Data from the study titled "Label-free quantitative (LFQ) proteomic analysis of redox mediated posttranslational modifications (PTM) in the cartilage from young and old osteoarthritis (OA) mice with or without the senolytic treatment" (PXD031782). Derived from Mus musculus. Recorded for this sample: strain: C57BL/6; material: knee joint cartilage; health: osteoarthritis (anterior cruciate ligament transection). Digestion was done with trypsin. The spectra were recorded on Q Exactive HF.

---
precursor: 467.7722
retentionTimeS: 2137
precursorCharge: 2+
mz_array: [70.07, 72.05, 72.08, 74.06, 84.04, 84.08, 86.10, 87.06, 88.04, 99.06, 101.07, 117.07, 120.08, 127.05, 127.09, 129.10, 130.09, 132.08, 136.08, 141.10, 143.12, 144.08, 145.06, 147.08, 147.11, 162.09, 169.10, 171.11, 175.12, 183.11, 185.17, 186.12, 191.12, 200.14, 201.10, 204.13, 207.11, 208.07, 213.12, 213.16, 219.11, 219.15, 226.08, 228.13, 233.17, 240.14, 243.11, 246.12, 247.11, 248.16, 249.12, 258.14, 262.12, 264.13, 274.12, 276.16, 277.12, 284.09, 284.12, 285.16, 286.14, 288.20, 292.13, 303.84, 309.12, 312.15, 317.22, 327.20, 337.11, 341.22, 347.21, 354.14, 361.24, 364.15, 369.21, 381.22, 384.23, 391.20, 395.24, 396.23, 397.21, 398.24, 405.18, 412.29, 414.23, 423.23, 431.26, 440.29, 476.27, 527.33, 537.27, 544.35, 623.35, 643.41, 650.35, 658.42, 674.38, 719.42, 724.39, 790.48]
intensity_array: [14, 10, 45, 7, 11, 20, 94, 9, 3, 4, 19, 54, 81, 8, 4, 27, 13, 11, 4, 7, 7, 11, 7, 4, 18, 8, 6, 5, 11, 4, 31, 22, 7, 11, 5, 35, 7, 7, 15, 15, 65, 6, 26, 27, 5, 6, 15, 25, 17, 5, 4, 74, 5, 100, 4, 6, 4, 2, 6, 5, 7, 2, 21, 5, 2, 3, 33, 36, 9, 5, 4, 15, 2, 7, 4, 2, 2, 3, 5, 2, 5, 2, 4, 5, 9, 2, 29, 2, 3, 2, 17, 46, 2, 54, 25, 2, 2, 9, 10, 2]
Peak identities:
  147.11 y1
  204.13 y2
  317.22 y3
  431.26 y4
  544.35 y5
  643.41 y6
  790.48 y7
  145.06 b1
  292.13 b2
  391.20 b3
  129.10 y1-H2O
  130.09 y1-NH3
  186.12 y2-H2O
  414.23 y4-NH3
  274.12 b2-H2O
  117.07 a1
  264.13 a2
  143.12 internal LG-CO
  171.11 internal LG
  185.17 internal VL-CO
  200.14 internal LN-CO
  213.16 internal VL
  228.13 internal LN
  285.16 internal NLG
  327.20 internal VLN
  341.22 internal LNL
  398.24 internal LNLG
  72.08 imm V
  84.08 imm K-NH3
  86.10 imm L/I
  87.06 imm N
  120.08 imm F
Leading candidate: [+57.0215]-SFVLNLGK, probable
Modifications: carbamidomethylation on the N-terminus | Molecular formula: C43H71N11O12 | Precursor mass error: +1.6 ppm | Share of listed intensity explained: 58% | Backbone bonds with an ion: 7 of 7 | Organism: Mus musculus | Measured neutral mass: 933.530 Da | Order not fixed by the main ion series: none